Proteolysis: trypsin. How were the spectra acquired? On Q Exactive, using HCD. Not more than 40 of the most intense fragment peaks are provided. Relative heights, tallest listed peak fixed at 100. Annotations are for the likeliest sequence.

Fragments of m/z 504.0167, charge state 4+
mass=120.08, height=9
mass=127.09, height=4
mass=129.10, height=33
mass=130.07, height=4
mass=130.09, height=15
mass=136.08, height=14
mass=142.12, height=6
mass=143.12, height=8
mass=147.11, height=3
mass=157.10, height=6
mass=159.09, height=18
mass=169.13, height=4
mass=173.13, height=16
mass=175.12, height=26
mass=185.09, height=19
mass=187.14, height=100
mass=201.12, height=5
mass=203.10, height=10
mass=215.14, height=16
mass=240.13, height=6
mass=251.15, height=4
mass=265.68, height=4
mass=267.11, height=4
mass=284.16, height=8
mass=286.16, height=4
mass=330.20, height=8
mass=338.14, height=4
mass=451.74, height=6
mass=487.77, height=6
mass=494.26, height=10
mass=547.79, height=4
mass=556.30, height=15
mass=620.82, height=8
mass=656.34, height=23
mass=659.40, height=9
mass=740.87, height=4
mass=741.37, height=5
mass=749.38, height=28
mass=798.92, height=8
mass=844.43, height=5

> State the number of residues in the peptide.
17 residues long.

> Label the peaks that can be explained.
| m/z | ion |
|---|---|
| 175.12 | y1 |
| 265.68 | y4²⁺ |
| 659.40 | y5 |
| 330.20 | y5²⁺ |
| 487.77 | y8²⁺ |
| 556.30 | y9²⁺ |
| 620.82 | y10²⁺ |
| 656.34 | y11²⁺ |
| 749.38 | y12²⁺ |
| 798.92 | y13²⁺ |
| 215.14 | b2 |
| 844.43 | y7-NH3 |
| 547.79 | y9-NH3²⁺ |
| 740.87 | y12-NH3²⁺ |
| 187.14 | a2 |
| 173.13 | internal TV-CO |
| 185.09 | internal TT-H2O |
| 201.12 | internal TV |
| 203.10 | internal TT |
| 251.15 | internal HL |
| 267.11 | internal EH |
| 286.16 | internal VW |
| 159.09 | imm. W |
| 741.37 | y12-NH3²⁺+i |

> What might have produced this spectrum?
TLTTVWAEHLSDEAKRR, probability 0.99

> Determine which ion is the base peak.
That peak, m/z 187.14, is a2: the first 2 residues (TL), charge 1+, minus CO.

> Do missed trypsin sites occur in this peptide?
2, namely after K15 and R16.